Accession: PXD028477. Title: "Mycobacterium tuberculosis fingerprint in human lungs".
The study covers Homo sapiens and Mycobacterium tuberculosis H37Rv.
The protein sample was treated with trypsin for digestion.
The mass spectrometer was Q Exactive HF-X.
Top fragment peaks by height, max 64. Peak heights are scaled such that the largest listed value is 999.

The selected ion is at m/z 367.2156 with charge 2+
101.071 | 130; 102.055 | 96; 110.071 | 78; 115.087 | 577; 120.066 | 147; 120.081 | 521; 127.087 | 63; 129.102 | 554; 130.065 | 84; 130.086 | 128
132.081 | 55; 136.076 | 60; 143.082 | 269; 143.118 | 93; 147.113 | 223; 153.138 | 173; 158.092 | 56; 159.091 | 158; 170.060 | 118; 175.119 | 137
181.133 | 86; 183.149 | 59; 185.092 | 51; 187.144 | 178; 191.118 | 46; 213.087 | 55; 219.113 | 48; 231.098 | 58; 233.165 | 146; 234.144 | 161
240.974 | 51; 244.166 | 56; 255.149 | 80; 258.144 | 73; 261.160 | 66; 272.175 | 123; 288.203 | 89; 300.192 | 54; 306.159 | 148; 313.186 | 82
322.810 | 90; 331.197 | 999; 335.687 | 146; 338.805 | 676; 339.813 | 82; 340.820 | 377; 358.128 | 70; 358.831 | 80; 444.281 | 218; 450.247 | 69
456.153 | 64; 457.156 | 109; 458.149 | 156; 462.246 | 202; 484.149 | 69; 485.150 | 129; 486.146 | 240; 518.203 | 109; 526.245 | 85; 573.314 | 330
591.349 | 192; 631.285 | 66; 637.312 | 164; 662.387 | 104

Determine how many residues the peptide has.
It has 7 residues.

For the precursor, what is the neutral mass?
First m/z − 1.00728, then × 2: 732.417 Da.

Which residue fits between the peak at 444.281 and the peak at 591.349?
The spacing comes out at 147.068. That corresponds to phenylalanine (F), residue mass 147.068.

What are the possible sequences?
AAFLPSK
Confidence: secure, 99%

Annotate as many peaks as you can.
y1	147.113
y2	234.144
y3	331.197
y4	444.281
y5	591.349
y6	662.387
b2	143.082
y1-H2O	129.102
y1-NH3	130.086
y3-H2O	313.186
a2	115.087
imm(F)	120.081

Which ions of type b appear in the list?
b2.